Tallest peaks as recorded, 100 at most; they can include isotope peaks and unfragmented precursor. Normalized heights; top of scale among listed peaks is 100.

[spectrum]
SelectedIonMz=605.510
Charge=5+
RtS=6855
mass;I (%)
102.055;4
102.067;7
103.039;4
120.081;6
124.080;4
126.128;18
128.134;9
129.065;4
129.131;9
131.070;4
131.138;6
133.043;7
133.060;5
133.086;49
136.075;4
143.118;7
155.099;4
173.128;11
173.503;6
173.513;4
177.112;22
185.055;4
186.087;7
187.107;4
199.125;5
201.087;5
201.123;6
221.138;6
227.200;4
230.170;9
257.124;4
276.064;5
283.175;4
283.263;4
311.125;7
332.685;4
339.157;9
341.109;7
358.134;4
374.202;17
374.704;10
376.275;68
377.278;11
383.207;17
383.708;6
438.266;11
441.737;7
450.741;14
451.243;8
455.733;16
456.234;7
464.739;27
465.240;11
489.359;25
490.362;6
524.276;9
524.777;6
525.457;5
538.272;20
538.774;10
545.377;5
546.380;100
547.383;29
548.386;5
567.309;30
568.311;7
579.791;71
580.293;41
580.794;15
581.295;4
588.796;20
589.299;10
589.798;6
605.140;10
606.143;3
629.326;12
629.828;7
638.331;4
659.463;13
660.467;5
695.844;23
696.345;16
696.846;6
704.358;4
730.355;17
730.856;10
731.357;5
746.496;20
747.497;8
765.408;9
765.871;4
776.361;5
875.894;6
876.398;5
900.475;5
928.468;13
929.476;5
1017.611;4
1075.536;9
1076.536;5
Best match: [+229.1629]-AHEPTYFTVDC[+57.0215]AEAGQGDVSIGIK[+229.1629]
Confidence: almost certain, 99%
Modified residues: a TMT 6/10/11-plex tag on the N-terminus, carbamidomethylation on C11 and a TMT 6/10/11-plex tag on K24
Elemental formula: C127[13C]8H209N31[15N]2O43S
Share of listed intensity explained: 77%
Backbone bonds with an ion: 16 of 23
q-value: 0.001
Protein match: Filamin-A (FLNA, P21333)
Neutral mass: 3022.514 Da
Order not fixed by the main ion series: A1-H2, C11-E13, A14-Q16, G17-V19
Fragment annotation: E immonium (102.055); F immonium (120.081); reporter (126.128); reporter (128.134); int(AG) (129.065); reporter (129.131); reporter (131.138); C(cam) immonium (133.043); Y immonium (136.075); int(TV-CO) (173.128); int(GQ) (186.087); int(VS) (187.107); int(AE) (201.087); int(TV) (201.123); cleaved tag (230.170); int(AGQ) (257.124); int(DC[+57.0215]) (276.064); b4++ (332.685); int(GQGD) (358.134); b5-H2O++ (374.202); b5-H2O++ iso1 (374.704); y1 (376.275); y1 iso1 (377.278); b5++ (383.207); b5++ iso1 (383.708); b2 (438.266); b6-H2O++ (455.733); b6-H2O++ iso1 (456.234); b6++ (464.739); b6++ iso1 (465.240); y2 (489.359); y2 iso1 (490.362); b7++ (538.272); b7++ iso1 (538.774); y3 (546.380); y3 iso1 (547.383); y3 iso2 (548.386); b3 (567.309); b3 iso1 (568.311); b8-H2O++ (579.791); b8-H2O++ iso1 (580.293); b8-H2O++ iso2 (580.794); b8-H2O++ iso3 (581.295); b8++ (588.796); b8++ iso1 (589.299); b8++ iso2 (589.798); b9-H2O++ (629.326); b9-H2O++ iso1 (629.828); b9++ (638.331); y4 (659.463); y4 iso1 (660.467); b10++ (695.844); b10++ iso1 (696.345); b10++ iso2 (696.846); y5 (746.496); y5 iso1 (747.497); b5 (765.408); b13++ (875.894); b13++ iso1 (876.398); a6 (900.475); b6 (928.468); b6 iso1 (929.476); y8 (1017.611); b7 (1075.536); b7 iso1 (1076.536)

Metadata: Origin (species): Homo sapiens. Digestion protease: trypsin. These are HCD spectra acquired on LTQ Orbitrap.